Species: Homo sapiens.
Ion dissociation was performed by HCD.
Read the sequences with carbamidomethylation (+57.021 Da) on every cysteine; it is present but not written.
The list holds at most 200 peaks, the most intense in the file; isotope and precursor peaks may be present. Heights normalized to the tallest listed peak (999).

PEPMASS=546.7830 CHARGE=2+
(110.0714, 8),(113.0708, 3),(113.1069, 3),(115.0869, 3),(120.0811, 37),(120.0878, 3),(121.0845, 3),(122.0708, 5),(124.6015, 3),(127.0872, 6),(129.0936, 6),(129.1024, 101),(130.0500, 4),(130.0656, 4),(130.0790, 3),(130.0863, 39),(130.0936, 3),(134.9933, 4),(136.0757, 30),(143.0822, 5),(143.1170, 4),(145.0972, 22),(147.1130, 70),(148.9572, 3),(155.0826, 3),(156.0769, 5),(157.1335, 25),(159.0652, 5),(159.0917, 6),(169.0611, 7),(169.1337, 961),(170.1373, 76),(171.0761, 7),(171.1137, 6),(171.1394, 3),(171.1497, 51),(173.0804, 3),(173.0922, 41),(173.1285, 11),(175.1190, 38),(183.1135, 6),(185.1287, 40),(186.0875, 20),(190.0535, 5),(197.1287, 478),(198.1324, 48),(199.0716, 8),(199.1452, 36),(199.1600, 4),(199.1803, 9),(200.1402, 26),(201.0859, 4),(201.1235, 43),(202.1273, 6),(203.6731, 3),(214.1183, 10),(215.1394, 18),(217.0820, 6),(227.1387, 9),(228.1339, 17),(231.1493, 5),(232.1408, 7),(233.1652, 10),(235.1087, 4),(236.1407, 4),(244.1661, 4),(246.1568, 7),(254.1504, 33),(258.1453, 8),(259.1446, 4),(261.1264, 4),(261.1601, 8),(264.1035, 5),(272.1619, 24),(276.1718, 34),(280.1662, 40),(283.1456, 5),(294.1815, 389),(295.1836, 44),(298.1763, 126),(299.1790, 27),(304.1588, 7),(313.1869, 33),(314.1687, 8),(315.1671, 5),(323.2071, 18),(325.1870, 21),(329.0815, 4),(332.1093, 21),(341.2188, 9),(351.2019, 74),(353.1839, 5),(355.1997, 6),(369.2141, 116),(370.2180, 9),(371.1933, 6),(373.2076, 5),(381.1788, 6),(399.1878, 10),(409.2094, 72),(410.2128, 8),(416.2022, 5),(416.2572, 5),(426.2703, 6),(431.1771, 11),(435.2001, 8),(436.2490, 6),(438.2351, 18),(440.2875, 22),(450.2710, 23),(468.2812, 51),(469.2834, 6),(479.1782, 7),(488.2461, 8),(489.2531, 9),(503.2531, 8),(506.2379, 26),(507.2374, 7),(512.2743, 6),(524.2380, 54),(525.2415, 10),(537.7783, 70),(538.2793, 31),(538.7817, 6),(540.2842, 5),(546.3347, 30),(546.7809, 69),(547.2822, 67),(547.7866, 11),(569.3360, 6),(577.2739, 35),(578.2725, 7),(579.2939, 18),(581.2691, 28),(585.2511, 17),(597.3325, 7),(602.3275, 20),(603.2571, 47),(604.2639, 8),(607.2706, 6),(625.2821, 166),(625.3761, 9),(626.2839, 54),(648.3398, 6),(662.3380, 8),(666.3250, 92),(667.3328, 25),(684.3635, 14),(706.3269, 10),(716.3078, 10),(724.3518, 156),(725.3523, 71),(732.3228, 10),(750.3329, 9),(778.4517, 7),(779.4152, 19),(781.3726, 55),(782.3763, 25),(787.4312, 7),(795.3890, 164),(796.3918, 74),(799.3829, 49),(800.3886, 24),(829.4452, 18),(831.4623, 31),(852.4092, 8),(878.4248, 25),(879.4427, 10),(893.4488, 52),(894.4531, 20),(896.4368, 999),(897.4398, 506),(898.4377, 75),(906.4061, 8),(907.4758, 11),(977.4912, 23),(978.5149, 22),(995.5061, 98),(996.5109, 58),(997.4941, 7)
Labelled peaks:
m/z 147.1130: y(1)
m/z 294.1815: y(2)
m/z 409.2094: y(3)
m/z 524.2380: y(4)
m/z 625.2821: y(5)
m/z 724.3518: y(6)
m/z 795.3890: y(7)
m/z 896.4368: y(8)
m/z 995.5061: y(9)
m/z 197.1287: b(2)
m/z 298.1763: b(3)
m/z 369.2141: b(4)
m/z 468.2812: b(5)
m/z 684.3635: b(7)
m/z 799.3829: b(8)
m/z 129.1024: y(1)-H2O
m/z 130.0863: y(1)-NH3
m/z 276.1718: y(2)-H2O
m/z 607.2706: y(5)-H2O
m/z 878.4248: y(8)-H2O
m/z 977.4912: y(9)-H2O
m/z 489.2531: y(9)-H2O++
m/z 280.1662: b(3)-H2O
m/z 351.2019: b(4)-H2O
m/z 450.2710: b(5)-H2O
m/z 781.3726: b(8)-H2O
m/z 169.1337: a(2)
m/z 341.2188: a(4)
m/z 440.2875: a(5)
m/z 537.7783: precursor-H2O++
m/z 546.7809: precursor++
m/z 143.1170: internal AV-CO
m/z 145.0972: internal TA-CO
m/z 155.0826: internal TA-H2O
m/z 171.1137: internal AV
m/z 173.0922: internal TA
m/z 173.1285: internal VT-CO
m/z 183.1135: internal VT-H2O
m/z 199.0716: internal TD-H2O
m/z 201.1235: internal VT
m/z 217.0820: internal TD
m/z 254.1504: internal VTA-H2O
m/z 272.1619: internal VTA
m/z 332.1093: internal TDD
m/z 373.2076: internal TAVT
m/z 431.1771: internal VTDD
m/z 479.1782: internal TDDF
m/z 120.0811: imm(F)
m/z 121.0845: imm(F) isotope
m/z 170.1373: a(2) isotope
m/z 171.1394: a(2) 2nd isotope
m/z 198.1324: b(2) isotope
m/z 202.1273: internal VT isotope
m/z 295.1836: y(2) isotope
m/z 299.1790: b(3) isotope
m/z 370.2180: b(4) isotope
m/z 410.2128: y(3) isotope
m/z 469.2834: b(5) isotope
m/z 525.2415: y(4) isotope
m/z 538.2793: precursor-H2O++ isotope
m/z 538.7817: precursor-H2O++ 2nd isotope
m/z 547.2822: precursor++ isotope
m/z 547.7866: precursor++ 2nd isotope
m/z 626.2839: y(5) isotope
m/z 725.3523: y(6) isotope
m/z 782.3763: b(8)-H2O isotope
m/z 796.3918: y(7) isotope
m/z 800.3886: b(8) isotope
m/z 897.4398: y(8) isotope
m/z 898.4377: y(8) 2nd isotope
m/z 996.5109: y(9) isotope
Rank 1: PVTAVTDDFK
Match probability: 99%
Share of listed intensity explained: 82% | Cleavages seen: 9 of 9 | Source protein: Solute carrier family 15 member 1 (SLC15A1, P46059) | Residues: 446-455 | Species: Homo sapiens | Observed mass: 1091.551 Da | Stretches of unproven order: none